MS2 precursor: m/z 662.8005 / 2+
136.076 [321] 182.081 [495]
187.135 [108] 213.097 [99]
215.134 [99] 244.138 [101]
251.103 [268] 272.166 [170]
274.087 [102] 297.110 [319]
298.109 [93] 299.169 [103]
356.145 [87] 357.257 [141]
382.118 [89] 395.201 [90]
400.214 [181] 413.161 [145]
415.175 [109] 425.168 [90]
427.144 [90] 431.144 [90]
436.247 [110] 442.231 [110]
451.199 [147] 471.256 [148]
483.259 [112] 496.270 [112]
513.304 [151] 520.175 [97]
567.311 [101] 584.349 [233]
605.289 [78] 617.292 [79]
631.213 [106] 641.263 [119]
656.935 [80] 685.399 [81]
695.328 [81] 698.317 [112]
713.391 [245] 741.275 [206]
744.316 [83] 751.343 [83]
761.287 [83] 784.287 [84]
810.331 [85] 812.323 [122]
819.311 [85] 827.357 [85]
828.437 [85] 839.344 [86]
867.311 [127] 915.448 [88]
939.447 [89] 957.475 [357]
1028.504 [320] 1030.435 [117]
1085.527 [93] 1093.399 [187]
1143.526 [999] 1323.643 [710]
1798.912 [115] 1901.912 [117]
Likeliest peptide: ITGLQAEDEADY
Conf.: 99%
Formula: C56H85N13O24
Share of listed intensity explained: 49%
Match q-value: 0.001
Protein match: Immunoglobulin lambda variable 1-40 (IGLV1-40, P01703)
Species: Homo sapiens
Residues the ladder does not order: I1-T2, L4-Q5
Interpreted peaks: 136.08 = immonium Y | 182.08 = y1 | 215.13 = b2 | 272.17 = b3 | 297.11 = y2 | 298.11 = y2 M+1 | 431.14 = internal DEAD | 442.23 = internal LQAE | 496.27 = b5-NH3 | 513.30 = b5 | 567.31 = b6-NH3 | 584.35 = b6 | 685.40 = a7 | 713.39 = b7 | 741.28 = y6 | 812.32 = y7 | 828.44 = b8 | 939.45 = b9-H2O | 957.48 = b9 | 1028.50 = b10 | 1093.40 = y10-NH3 | 1143.53 = b11

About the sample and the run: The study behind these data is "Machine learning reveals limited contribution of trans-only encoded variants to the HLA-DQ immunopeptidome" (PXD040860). The biological material was derived from Homo sapiens. Sample details: run type: fraction series; strain: IHW09023; material: HLA-homozygous B lymphoblastoid cells; medium: RPMI with 15% fetal bovine serum and sodium pyruvate; extract: HLA-DQ-bound peptides (SPVL3 antibody affinity eluate); fraction: RP-HPLC fraction 19. Take into account that no protease digestion was applied to these peptides. What were the spectra measured on? TripleTOF 5600.